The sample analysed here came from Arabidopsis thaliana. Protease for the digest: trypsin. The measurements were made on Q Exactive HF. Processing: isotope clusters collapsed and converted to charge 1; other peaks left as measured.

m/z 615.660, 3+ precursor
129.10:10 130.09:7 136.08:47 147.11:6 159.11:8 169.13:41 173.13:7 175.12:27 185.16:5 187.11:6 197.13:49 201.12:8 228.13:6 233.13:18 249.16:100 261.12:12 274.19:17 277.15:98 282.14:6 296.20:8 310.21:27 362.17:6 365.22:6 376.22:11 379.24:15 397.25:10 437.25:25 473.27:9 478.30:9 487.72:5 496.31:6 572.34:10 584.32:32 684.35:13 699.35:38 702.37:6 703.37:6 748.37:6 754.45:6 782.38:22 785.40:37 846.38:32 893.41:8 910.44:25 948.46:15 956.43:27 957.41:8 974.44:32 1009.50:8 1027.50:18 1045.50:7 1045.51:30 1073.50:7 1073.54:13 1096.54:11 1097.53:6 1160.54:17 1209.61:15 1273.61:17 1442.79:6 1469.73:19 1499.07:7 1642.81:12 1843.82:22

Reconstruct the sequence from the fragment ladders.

The 3+ precursor at m/z 615.660 corresponds to a neutral mass of 1843.958 Da.

From the C-terminus, the y series, with water plus one proton (19.018) as its origin:
y1 175.12: +156.10 = R
y2 274.19: +99.07 = V
y3 437.25: +163.06 = Y
y4 584.32: +147.07 = F
y5 699.35: +115.03 = D
y6 846.38: +147.03 = M(+15.99)
y7 974.44: +128.06 = Q
y8 1073.50: +99.06 = V
y9 1160.54: +87.04 = S
y10 1273.61: +113.07 = L/I
y12 1469.73: +196.12 = a gap consistent with P + V
What is left from the last y ion to MH+: 375.24 = a gap, left open

Stepping through the b ions from the N-terminus, beginning from a proton (1.007):
b2 277.15: +276.14 = a gap consistent with L/I + Y
b3 376.22: +99.07 = V
b4 473.27: +97.05 = P
b5 572.34: +99.07 = V

These singly charged ions give only part of the sequence: [276.14 Da]VPVLSVQM[Oxidation]DFYVR. L = Leu or Ile.

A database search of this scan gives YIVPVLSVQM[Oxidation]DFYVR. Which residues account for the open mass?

276.14 = YI (calculated 276.147)
Whole peptide: calculated 1843.954 Da, measured 1843.958.

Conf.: confident
Peak assignments: y1+ at 175.12, y2+ at 274.19, y3+ at 437.25, y4+ at 584.32, y5+ at 699.35, y6+ at 846.38, y7+ at 974.44, y7++ at 487.72, y8+ at 1073.50, y9+ at 1160.54, y10+ at 1273.61, y12+ at 1469.73, b2+ at 277.15, b3+ at 376.22, b4+ at 473.27, b5+ at 572.34, y6-CH4SO+ at 782.38, y7-CH4SO+ at 910.44, y7-H2O+ at 956.43, y7-NH3+ at 957.41, y8-CH4SO+ at 1009.50, y9-CH4SO+ at 1096.54, b7-H2O+ at 754.45, a2+ at 249.16, int(SV-CO) at 159.11, int(VP-CO) at 169.13, int(LS-CO) at 173.13, int(SV) at 187.11, int(VP) at 197.13, int(LS) at 201.12, int(VQ) at 228.13, int(VPV) at 296.20, int(IVP) at 310.21, int(PVLSV) at 496.31, imm Y at 136.08